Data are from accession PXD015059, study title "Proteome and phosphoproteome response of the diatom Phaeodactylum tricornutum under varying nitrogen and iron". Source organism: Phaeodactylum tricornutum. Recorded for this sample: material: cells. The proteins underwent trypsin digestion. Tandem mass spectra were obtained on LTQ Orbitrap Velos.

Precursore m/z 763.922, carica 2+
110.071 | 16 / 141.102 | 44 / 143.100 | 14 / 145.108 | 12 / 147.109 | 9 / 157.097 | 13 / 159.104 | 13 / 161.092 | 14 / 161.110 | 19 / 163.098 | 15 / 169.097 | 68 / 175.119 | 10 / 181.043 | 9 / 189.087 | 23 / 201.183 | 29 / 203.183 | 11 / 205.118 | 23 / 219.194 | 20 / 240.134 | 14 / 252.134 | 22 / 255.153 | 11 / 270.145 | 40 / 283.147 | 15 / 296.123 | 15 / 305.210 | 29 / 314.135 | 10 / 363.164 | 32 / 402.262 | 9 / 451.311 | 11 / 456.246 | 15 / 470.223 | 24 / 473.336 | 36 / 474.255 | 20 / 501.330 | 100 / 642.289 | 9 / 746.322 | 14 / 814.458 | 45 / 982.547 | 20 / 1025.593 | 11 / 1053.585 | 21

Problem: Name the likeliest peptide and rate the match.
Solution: [+304.2054]-PVPSEPAAPATSV
How sure: near certain, 99%

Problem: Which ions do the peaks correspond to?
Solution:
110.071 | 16 ? / 141.102 | 44 ? / 143.100 | 14 ? / 145.108 | 12 ? / 147.109 | 9 ? / 157.097 | 13 ? / 159.104 | 13 ? / 161.092 | 14 ? / 161.110 | 19 ? / 163.098 | 15 ? / 169.097 | 68 ? / 175.119 | 10 ? / 181.043 | 9 ? / 189.087 | 23 ? / 201.183 | 29 ? / 203.183 | 11 ? / 205.118 | 23 y2 / 219.194 | 20 ? / 240.134 | 14 PAA internal / 252.134 | 22 PAT-H2O internal / 255.153 | 11 ? / 270.145 | 40 PAT internal / 283.147 | 15 ? / 296.123 | 15 PSE-H2O internal / 305.210 | 29 tag ion / 314.135 | 10 PSE internal / 363.164 | 32 ? / 402.262 | 9 b1 / 451.311 | 11 ? / 456.246 | 15 y5-H2O / 470.223 | 24 ? / 473.336 | 36 a2 / 474.255 | 20 y5 / 501.330 | 100 b2 / 642.289 | 9 ? / 746.322 | 14 ? / 814.458 | 45 b5 / 982.547 | 20 b7 / 1025.593 | 11 a8 / 1053.585 | 21 b8

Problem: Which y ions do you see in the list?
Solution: y2 and y5.

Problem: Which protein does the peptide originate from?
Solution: Uncharacterized protein (PTTT1_LOCUS3640, A0A8J9X0G5), residues 150 to 162.

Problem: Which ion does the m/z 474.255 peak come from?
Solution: mz=474.255; ion=y5; description=the last 5 residues (PATSV), charge 1+